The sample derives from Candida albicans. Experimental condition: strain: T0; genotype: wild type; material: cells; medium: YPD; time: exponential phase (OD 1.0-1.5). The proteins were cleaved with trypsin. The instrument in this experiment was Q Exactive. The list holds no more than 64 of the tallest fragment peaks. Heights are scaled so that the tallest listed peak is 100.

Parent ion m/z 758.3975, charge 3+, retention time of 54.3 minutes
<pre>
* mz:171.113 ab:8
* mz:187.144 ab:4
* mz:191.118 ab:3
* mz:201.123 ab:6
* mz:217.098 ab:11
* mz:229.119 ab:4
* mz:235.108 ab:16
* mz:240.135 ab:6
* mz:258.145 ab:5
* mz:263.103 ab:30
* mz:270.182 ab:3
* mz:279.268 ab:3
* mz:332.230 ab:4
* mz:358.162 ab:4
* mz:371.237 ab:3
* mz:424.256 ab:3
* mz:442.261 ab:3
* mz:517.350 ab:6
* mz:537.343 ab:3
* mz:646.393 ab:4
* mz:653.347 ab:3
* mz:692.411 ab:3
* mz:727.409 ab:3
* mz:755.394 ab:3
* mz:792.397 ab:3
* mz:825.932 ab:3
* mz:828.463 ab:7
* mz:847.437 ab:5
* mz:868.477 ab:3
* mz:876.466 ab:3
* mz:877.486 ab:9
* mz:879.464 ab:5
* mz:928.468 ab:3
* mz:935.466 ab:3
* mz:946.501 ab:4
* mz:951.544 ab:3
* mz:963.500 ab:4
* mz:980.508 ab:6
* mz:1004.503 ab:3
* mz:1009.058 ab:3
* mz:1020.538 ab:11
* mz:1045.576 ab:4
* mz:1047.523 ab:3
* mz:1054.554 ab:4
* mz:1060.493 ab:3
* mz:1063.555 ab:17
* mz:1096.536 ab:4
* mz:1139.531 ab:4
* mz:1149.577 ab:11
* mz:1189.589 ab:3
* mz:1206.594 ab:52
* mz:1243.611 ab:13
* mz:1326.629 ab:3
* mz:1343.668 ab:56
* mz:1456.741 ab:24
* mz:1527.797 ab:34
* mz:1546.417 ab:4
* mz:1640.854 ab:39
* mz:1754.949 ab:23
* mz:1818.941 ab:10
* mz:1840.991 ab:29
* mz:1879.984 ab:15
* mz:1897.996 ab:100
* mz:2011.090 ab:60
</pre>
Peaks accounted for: 332.230 [y2], 517.350 [y4], 646.393 [y5], 876.466 [y7], 963.500 [y8], 1020.538 [y9], 1149.577 [y10], 1206.594 [y11], 1343.668 [y12], 1456.741 [y13], 1527.797 [y14], 1640.854 [y15], 877.486 [y16^2], 1840.991 [y17], 1897.996 [y18], 2011.090 [y19], 1063.555 [y20^2], 263.103 [b2], 946.501 [y8-17], 1189.589 [y11-17], 1326.629 [y12-17], 755.394 [y14-18^2], 868.477 [y16-18^2], 1879.984 [y18-18], 1054.554 [y20-18^2], 235.108 [a2], 171.113 [internal LG], 201.123 [internal SL], 229.119 [internal DL], 240.135 [internal EK-18], 258.145 [internal EK]
Assignment: FDLGSLLALHGEGSTEEKGK[Carbamidomethyl]K (0.35) or FDLGSLLALHGEGSTEEK[Carbamidomethyl]GKK (0.35) or something unlisted (0.30)
Neutral mass: 2272.171 Da